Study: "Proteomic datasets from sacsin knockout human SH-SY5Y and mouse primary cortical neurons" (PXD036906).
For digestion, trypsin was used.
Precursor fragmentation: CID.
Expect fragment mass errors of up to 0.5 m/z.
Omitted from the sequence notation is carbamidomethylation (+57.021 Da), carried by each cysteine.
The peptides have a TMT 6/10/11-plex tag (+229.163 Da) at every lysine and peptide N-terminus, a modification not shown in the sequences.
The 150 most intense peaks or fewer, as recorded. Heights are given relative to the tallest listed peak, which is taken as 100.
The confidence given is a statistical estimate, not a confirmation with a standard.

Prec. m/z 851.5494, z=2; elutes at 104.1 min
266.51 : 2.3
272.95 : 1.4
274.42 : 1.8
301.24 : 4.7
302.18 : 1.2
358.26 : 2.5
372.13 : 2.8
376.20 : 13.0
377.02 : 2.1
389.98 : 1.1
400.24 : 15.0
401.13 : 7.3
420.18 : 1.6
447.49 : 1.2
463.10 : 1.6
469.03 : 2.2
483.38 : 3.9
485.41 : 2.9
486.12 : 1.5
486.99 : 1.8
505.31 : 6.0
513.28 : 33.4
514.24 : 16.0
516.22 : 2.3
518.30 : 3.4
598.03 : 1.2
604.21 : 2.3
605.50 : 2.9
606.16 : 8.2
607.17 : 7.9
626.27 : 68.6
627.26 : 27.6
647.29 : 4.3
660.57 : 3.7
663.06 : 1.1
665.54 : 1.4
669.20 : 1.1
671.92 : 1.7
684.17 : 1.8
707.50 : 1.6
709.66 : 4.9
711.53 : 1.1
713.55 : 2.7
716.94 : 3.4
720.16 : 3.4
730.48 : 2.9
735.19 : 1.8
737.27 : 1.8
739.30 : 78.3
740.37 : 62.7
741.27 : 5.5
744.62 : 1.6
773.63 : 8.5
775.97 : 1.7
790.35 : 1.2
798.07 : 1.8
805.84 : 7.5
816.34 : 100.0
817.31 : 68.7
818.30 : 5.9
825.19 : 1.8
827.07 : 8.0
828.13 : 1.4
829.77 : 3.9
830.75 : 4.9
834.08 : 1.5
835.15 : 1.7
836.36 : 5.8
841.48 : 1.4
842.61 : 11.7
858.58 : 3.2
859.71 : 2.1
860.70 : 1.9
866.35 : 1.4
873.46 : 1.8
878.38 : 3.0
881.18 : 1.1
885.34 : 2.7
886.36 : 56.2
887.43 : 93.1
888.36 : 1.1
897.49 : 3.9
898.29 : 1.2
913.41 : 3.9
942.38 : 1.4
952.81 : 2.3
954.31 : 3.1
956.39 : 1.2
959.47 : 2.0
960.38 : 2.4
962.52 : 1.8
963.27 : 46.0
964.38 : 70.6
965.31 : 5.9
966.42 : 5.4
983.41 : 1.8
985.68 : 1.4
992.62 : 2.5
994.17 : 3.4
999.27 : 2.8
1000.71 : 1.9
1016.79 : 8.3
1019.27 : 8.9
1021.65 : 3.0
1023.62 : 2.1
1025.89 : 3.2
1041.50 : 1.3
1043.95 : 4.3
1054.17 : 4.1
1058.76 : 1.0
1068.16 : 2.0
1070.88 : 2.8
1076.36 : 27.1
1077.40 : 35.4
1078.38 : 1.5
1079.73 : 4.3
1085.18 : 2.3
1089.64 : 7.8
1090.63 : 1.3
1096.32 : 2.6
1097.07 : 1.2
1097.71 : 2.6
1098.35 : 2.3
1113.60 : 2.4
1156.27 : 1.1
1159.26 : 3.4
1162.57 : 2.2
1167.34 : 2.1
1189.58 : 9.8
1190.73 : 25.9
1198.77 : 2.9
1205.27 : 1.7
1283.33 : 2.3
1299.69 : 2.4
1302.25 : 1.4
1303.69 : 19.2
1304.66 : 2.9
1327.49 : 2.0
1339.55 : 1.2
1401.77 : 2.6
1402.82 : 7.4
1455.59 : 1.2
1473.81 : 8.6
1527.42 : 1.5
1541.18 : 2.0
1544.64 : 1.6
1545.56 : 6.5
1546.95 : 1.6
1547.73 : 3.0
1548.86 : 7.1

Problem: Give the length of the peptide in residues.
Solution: Its length is 11 residues.

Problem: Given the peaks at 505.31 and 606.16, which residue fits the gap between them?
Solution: The observed gap, 100.85, agrees with the residue mass of threonine (T), 101.05.

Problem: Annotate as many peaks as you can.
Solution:
376.20	y1 +K
505.31	y2 +E
606.16	y3 +T
816.34	y5 +PI
963.27	y6 +F
1076.36	y7 +L
1189.58	y8 +L
1401.77	y10 +VL
301.24	b1 +A
400.24	b2 +V
513.28	b3 +L
626.27	b4 +L
739.30	b5 +L
886.36	b6 +F
372.13	a2
842.61	precursor-H2O++
377.02	y1 M+1
627.26	b4 M+1

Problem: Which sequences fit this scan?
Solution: AVLLLFPITEK 99%